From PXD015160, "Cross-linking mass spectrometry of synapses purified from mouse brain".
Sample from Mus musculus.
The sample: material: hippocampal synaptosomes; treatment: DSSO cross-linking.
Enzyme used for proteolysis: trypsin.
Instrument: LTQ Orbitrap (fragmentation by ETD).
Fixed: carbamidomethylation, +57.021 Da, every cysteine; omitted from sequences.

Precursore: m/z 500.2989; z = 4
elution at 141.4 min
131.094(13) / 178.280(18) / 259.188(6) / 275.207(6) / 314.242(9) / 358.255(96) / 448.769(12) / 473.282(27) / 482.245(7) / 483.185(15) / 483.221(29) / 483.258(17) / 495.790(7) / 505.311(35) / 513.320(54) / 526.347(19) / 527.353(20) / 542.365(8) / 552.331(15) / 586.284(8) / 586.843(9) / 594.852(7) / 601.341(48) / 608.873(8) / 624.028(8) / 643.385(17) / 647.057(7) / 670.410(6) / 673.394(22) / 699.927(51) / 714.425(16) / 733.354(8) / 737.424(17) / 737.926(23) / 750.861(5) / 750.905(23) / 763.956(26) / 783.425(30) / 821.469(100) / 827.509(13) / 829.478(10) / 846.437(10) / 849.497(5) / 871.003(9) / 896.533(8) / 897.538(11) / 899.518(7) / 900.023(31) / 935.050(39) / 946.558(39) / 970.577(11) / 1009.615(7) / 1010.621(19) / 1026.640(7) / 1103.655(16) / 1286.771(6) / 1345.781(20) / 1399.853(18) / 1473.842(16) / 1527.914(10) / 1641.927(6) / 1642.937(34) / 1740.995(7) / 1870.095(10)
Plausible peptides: {"LARDQLIYLLEQLPGKK": "almost certain"}
Precursor error: -0.4 ppm
Share of listed intensity explained: 70%
Backbone bonds with an ion: 13 of 16
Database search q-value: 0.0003
Protein: Vacuolar protein sorting-associated protein 33B (Vps33b, P59016)
Measured neutral mass: 1997.166 Da
Ions assigned: 821.47: z(14)(2+), 358.26: c(3), 699.93: z(12)(2+), 601.34: c(5), 935.05: c(16)(2+), 505.31: z(9)(2+), 1642.94: z(14)+H, 473.28: c(4), 763.96: z(13)(2+), 737.93: c(12)(2+) isotope, 673.39: c(11)(2+), 527.35: z(5)+H, 1345.78: c(11), 526.35: z(5), 1010.62: z(9)+H, 1399.85: z(12)+H, 643.39: z(11)(2+), 737.42: c(12)(2+), 1473.84: c(12), 714.43: c(6), 1103.66: c(9), 552.33: c(9)(2+), 827.51: c(7), 131.09: z(1), 448.77: z(8)(2+), 897.54: z(8)+H, 1527.91: z(13)+H, 871.00: c(15)(2+), 586.84: z(10)(2+), 542.37: y(5), 896.53: z(8), 608.87: c(10)(2+), 1009.62: z(9), 495.79: c(8)(2+), 1741.00: c(15), 899.52: z(15)(2+), 259.19: z(2), 1641.93: z(14), 1286.77: z(11)+H, 275.21: y(2)